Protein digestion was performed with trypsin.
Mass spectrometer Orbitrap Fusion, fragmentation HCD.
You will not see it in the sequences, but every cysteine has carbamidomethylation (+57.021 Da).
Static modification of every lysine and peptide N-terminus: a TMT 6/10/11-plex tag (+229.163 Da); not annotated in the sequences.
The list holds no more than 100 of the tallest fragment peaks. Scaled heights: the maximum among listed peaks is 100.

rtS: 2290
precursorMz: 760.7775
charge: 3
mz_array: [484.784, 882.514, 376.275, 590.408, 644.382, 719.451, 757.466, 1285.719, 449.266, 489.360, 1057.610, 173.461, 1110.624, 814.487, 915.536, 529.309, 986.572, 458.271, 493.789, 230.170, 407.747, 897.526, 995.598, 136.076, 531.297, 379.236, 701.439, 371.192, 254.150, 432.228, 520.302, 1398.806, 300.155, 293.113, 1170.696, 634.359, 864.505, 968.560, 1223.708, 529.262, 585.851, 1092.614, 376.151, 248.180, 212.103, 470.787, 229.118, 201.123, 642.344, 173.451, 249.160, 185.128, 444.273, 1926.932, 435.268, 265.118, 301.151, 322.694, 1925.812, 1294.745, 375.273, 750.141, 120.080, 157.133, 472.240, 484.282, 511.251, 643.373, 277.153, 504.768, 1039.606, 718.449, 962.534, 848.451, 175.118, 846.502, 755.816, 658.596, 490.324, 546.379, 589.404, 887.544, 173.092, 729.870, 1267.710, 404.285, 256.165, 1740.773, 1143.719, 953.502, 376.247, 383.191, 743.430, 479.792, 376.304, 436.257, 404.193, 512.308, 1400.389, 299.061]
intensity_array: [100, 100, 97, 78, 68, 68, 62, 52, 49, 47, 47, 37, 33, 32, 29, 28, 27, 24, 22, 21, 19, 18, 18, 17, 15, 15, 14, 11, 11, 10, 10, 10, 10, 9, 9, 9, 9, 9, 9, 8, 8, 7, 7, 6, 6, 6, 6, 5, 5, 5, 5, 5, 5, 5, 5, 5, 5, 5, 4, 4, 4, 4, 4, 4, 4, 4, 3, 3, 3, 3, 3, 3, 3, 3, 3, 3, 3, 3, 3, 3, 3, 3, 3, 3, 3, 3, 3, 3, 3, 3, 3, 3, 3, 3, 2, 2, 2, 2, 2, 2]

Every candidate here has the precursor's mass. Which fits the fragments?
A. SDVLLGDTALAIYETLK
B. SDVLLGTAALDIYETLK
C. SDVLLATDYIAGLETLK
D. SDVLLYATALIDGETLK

(B)

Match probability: 99%
Assignments: 882.514 -> y5, 376.275 -> y1, 590.408 -> y3, 644.382 -> b4, 719.451 -> y4, 757.466 -> b5, 1285.719 -> b11, 489.360 -> y2, 1057.610 -> b9, 1110.624 -> y7, 814.487 -> b6, 915.536 -> b7, 986.572 -> b8, 230.170 -> whole tag, 897.526 -> b7-H2O, 995.598 -> y6, 136.076 -> Imm-Y, 531.297 -> b3, 701.439 -> y4-H2O, 371.192 -> internal AALD, 432.228 -> b2, 1398.806 -> b12, 300.155 -> internal ALD, 293.113 -> internal YE, 1170.696 -> b10, 864.505 -> y5-H2O, 968.560 -> b8-H2O, 1223.708 -> y8, 1092.614 -> y7-H2O, 229.118 -> internal LD, 201.123 -> internal LD-CO, 249.160 -> internal IY-CO, 185.128 -> internal AL, 265.118 -> internal YE-CO, 301.151 -> internal GTAA, 1294.745 -> y9, 157.133 -> internal AL-CO, 277.153 -> internal IY, 1039.606 -> b9-H2O, 887.544 -> a7, 173.092 -> internal TA, 1267.710 -> b11-H2O, 256.165 -> internal AAL